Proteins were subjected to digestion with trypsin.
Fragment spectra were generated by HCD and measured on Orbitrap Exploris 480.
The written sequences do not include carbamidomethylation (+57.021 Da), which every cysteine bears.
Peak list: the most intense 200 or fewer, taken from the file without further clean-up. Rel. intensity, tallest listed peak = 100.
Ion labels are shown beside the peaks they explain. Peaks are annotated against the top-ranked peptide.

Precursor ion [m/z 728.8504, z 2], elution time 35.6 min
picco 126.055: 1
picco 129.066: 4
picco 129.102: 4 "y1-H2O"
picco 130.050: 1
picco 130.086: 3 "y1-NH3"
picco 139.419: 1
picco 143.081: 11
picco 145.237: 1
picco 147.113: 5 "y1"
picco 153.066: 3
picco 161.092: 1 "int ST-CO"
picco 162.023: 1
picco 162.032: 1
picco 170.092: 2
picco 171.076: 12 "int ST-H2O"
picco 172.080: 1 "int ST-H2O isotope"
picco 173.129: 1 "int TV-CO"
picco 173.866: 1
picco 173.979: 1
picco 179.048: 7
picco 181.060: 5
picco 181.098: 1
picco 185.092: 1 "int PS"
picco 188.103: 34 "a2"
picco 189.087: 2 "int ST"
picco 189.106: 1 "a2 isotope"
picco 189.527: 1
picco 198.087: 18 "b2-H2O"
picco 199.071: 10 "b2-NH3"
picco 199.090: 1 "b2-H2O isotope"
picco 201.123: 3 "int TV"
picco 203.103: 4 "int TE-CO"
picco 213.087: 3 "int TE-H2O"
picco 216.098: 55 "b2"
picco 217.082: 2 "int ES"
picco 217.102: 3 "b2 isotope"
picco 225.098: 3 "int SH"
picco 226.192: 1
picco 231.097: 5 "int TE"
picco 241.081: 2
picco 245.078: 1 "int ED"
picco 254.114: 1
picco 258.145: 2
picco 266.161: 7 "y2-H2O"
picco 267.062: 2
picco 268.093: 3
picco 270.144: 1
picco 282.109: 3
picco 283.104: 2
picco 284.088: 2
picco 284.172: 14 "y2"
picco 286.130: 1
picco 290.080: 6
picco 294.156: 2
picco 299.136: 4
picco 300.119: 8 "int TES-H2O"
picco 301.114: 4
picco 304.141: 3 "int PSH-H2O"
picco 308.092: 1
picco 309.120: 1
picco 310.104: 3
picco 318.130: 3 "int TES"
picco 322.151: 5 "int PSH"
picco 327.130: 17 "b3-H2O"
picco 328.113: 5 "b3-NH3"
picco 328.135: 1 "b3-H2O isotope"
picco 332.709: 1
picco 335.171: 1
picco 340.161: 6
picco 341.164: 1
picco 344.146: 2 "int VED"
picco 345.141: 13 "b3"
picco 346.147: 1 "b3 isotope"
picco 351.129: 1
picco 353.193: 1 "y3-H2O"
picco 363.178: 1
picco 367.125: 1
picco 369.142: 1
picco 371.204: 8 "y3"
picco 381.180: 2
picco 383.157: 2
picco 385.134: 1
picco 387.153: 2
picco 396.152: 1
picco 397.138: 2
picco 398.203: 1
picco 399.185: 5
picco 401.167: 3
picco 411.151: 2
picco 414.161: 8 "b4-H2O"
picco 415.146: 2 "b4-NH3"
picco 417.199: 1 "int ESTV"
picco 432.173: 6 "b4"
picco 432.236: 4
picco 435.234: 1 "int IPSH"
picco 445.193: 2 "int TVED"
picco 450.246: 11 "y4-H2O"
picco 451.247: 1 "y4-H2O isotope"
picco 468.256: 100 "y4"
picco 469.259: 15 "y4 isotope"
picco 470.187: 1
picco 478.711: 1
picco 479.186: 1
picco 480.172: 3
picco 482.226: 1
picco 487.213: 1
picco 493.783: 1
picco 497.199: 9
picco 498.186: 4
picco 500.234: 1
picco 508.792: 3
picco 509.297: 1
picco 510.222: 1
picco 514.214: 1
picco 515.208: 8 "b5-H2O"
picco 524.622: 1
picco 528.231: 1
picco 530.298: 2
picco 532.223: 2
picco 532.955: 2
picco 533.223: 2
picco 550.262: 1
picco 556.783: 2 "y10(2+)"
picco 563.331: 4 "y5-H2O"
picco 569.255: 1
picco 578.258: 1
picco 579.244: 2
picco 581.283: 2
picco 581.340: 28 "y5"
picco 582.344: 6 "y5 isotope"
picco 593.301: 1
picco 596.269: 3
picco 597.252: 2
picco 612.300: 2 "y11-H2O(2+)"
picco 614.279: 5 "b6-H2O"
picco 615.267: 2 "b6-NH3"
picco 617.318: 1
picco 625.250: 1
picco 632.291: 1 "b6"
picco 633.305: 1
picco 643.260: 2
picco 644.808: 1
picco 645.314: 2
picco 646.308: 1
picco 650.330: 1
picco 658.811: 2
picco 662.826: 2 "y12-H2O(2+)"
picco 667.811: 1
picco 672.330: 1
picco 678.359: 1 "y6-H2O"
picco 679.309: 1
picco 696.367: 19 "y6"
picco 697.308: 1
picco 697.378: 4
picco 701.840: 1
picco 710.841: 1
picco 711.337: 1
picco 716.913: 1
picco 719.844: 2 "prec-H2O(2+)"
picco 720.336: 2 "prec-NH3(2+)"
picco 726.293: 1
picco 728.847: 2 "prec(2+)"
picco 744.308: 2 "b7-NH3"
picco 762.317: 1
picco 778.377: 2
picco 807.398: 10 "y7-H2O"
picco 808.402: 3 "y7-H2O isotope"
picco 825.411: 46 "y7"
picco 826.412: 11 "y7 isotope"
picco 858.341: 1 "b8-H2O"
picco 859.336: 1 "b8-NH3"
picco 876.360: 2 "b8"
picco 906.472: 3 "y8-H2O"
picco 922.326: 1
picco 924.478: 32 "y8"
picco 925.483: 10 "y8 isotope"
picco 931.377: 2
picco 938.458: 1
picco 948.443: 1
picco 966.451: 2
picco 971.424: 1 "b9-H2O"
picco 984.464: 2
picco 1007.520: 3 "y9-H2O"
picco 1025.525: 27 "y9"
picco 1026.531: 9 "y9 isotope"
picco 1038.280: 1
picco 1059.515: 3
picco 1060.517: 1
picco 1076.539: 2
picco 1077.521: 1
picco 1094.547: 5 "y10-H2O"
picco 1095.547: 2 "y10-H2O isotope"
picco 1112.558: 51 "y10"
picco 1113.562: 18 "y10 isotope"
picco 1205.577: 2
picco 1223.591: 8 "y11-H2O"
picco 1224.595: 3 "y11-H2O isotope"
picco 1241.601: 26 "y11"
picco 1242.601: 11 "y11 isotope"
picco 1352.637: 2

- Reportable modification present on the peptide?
  Negative.

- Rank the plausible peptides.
  NTESTVEDIPSHK - confident

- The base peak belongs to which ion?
  The peak at m/z 468.256 is y4: the last 4 residues (PSHK), charge 1+.